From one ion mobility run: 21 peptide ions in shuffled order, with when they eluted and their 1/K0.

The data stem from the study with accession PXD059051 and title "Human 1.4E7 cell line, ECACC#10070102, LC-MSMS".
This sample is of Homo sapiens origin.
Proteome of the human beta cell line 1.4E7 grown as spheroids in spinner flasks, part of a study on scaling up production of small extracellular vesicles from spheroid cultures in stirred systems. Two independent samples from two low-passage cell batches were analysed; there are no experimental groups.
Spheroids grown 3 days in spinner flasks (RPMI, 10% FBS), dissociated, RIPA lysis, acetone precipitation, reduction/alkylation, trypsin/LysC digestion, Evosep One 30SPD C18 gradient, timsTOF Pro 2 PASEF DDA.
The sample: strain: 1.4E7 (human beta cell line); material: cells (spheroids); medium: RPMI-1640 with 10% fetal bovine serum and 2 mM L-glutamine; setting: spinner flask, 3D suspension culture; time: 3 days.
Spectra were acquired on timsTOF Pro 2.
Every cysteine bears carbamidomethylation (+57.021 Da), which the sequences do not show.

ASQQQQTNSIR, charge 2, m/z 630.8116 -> 1/K0 0.890, RT 5.4 min
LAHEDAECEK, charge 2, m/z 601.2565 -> 1/K0 0.870, RT 4.7 min
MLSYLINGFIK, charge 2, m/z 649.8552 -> 1/K0 0.932, RT 39.3 min
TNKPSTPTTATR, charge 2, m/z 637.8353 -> 1/K0 0.913, RT 5.3 min
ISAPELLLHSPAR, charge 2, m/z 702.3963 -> 1/K0 1.030, RT 28.2 min
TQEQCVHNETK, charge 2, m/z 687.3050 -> 1/K0 0.961, RT 4.3 min
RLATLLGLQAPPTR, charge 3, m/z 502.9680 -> 1/K0 0.844, RT 28.3 min
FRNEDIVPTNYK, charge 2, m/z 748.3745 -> 1/K0 1.002, RT 17.1 min
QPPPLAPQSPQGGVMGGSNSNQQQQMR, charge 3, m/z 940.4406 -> 1/K0 1.136, RT 20.6 min
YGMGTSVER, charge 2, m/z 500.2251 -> 1/K0 0.817, RT 10.7 min
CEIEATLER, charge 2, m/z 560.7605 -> 1/K0 0.873, RT 17.0 min
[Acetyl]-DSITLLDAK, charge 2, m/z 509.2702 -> 1/K0 0.808, RT 25.9 min
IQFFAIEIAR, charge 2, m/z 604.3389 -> 1/K0 0.888, RT 38.4 min
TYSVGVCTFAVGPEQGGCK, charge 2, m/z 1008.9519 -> 1/K0 1.153, RT 28.5 min
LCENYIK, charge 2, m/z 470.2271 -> 1/K0 0.815, RT 13.3 min
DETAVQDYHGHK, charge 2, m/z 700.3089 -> 1/K0 0.947, RT 6.1 min
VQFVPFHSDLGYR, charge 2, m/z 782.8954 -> 1/K0 1.047, RT 29.5 min
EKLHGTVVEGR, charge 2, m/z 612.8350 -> 1/K0 0.914, RT 6.1 min
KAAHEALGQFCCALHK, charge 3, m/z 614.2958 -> 1/K0 0.861, RT 14.3 min
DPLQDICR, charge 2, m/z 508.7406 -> 1/K0 0.822, RT 19.6 min
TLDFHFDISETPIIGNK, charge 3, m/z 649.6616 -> 1/K0 0.826, RT 37.3 min